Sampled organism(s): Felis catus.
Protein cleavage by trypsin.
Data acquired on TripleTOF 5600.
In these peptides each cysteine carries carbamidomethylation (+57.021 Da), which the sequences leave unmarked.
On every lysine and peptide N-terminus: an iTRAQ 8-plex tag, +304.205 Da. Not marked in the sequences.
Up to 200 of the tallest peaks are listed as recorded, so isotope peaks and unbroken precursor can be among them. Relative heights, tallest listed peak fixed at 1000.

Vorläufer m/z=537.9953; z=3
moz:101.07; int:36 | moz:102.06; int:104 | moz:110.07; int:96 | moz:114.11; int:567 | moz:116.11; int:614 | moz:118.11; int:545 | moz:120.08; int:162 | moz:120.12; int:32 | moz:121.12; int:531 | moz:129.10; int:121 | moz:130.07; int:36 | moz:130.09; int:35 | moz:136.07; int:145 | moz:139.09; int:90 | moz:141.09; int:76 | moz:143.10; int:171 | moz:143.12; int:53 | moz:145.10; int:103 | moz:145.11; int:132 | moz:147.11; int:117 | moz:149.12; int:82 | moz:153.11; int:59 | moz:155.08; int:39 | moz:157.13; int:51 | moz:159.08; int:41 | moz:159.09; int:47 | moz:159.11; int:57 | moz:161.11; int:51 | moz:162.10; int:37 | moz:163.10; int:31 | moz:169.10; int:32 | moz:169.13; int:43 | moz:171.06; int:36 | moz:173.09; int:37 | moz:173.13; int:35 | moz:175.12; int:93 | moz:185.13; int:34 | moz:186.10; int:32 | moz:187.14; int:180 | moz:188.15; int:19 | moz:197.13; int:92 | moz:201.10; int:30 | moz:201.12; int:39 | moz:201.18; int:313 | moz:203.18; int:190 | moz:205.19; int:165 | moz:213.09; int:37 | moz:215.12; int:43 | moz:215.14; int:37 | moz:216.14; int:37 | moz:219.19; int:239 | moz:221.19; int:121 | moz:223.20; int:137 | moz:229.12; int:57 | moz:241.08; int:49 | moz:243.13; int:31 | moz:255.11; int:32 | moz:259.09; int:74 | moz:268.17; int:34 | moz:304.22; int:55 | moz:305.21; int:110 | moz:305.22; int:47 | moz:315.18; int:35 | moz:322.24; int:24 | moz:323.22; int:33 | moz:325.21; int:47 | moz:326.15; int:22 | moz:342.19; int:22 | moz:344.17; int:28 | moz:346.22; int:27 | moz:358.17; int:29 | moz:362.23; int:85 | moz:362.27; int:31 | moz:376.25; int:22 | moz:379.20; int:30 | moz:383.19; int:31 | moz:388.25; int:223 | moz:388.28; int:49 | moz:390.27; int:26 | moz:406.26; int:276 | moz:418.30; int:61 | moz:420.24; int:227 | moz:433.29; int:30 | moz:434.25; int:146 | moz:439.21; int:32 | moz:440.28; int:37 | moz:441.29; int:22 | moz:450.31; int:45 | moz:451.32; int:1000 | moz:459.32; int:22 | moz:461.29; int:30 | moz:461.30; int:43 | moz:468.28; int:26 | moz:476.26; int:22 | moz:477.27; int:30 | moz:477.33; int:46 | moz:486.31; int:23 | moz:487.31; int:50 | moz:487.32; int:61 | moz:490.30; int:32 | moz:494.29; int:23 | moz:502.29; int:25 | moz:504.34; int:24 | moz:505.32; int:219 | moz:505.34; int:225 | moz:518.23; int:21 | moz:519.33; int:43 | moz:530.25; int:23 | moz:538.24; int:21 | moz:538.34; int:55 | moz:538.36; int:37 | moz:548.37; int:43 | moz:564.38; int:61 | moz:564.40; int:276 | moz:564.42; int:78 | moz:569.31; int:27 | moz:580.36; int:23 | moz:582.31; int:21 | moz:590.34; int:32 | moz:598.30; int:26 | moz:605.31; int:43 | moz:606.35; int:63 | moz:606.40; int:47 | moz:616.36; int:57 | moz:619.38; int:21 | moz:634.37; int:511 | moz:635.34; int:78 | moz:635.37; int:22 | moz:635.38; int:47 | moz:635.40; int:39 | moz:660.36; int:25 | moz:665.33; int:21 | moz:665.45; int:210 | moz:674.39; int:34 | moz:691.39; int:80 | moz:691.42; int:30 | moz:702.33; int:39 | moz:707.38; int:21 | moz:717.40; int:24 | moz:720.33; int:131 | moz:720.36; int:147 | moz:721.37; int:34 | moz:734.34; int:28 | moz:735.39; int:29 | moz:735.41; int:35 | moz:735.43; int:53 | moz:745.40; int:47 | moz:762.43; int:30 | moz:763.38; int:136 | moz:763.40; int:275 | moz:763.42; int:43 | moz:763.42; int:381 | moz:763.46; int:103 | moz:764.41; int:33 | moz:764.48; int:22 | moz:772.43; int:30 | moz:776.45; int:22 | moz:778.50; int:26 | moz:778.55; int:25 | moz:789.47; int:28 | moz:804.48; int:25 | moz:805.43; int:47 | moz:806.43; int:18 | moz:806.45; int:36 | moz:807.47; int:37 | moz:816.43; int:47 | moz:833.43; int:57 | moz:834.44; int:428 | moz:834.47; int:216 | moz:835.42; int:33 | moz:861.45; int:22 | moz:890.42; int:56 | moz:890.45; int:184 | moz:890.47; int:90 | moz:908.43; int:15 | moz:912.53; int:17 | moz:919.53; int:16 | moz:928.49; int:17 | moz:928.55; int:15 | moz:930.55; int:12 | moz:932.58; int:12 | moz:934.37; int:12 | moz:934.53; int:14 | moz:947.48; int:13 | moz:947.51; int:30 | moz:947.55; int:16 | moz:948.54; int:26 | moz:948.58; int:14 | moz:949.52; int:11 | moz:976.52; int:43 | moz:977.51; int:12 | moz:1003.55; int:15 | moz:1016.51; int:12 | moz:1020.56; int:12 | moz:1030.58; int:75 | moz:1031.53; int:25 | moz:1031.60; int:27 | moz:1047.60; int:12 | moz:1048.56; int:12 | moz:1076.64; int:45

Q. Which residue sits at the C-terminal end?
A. That is lysine (K).

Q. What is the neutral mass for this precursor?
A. M = (m/z − 1.00728) × 3 = 1610.964 Da.

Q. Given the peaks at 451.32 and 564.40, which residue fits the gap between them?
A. The interval measures 113.08 and matches leucine or isoleucine (L/I), residue mass 113.08.

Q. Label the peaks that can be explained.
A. 451.32 y1, 564.40 y2, 665.45 y3, 406.26 b1, 505.34 b2, 634.37 b3, 763.42 b4, 834.44 b5, 487.31 b2-H2O, 616.36 b3-H2O, 745.40 b4-H2O, 816.43 b5-H2O, 1030.58 b7-H2O, 477.33 a2, 806.45 a5, 102.06 imm E, 305.21 tag ion, 114.11 tag reporter, 116.11 tag reporter, 118.11 tag reporter, 120.12 tag reporter, 121.12 tag reporter, 635.37 b3 isotope

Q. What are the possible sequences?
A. TVEEALTIK
Certainty: near certain
Next best: none close

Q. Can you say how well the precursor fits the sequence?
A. We calculate m/z 537.9974, so the error is -4.0 ppm.

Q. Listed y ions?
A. y1, y2 and y3.

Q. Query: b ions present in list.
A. b1, b2, b3, b4 and b5.

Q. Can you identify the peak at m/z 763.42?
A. That's b4 at m/z 763.42, in other words the first 4 residues (TVEE), charge 1+.